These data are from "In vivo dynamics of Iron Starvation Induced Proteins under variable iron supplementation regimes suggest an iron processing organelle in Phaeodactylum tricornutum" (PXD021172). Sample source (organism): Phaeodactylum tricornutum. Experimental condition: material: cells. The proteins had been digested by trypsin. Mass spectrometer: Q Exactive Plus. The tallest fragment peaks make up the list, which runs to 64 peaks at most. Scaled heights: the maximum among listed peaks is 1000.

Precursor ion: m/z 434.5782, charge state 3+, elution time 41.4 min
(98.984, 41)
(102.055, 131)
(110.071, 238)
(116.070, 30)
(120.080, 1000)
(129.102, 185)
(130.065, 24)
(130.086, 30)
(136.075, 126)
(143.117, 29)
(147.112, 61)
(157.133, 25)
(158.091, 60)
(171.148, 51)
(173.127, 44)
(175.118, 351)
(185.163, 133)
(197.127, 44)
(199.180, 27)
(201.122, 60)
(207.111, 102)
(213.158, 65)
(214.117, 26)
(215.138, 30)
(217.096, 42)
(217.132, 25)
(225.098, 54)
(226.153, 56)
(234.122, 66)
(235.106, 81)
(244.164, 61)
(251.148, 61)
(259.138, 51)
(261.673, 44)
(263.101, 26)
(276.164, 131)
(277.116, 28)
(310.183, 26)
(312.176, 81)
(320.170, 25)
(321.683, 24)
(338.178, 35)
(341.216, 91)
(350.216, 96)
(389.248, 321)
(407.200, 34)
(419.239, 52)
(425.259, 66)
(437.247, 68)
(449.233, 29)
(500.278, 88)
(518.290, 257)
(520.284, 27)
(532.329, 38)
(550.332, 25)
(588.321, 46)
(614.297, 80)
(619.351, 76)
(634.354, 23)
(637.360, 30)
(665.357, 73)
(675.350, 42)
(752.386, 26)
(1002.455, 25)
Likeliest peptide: VLHSISFELTR [0.99]
Mods: none
Molecular formula: C59H96N16O17
Calculated mass: 1300.7139 Da
Error: -0.9 ppm
Cleavages seen: 9 of 10
Taxon: Phaeodactylum tricornutum
Neutral mass: 1300.713 Da
Assigned peaks: 102.055 = Imm-E; 110.071 = Imm-H; 120.080 = Imm-F; 158.091 = y1-NH3; 173.127 = internal-SI-CO; 175.118 = y1; 185.163 = a2; 197.127 = internal-LT-H2O; 201.122 = internal-SI; 207.111 = internal-SF-CO; 213.158 = b2; 215.138 = internal-LT; 217.096 = internal-SF-H2O; 225.098 = internal-HS; 235.106 = internal-SF; 251.148 = internal-LH; 259.138 = y2-NH3; 276.164 = y2; 277.116 = internal-FE; 310.183 = b6-H2O^2+; 320.170 = internal-LHS-H2O; 338.178 = internal-LHS; 350.216 = b3; 389.248 = y3; 419.239 = b4-H2O; 437.247 = b4; 500.278 = y4-H2O; 518.290 = y4; 550.332 = b5; 619.351 = b6-H2O; 637.360 = b6; 665.357 = y5; 752.386 = y6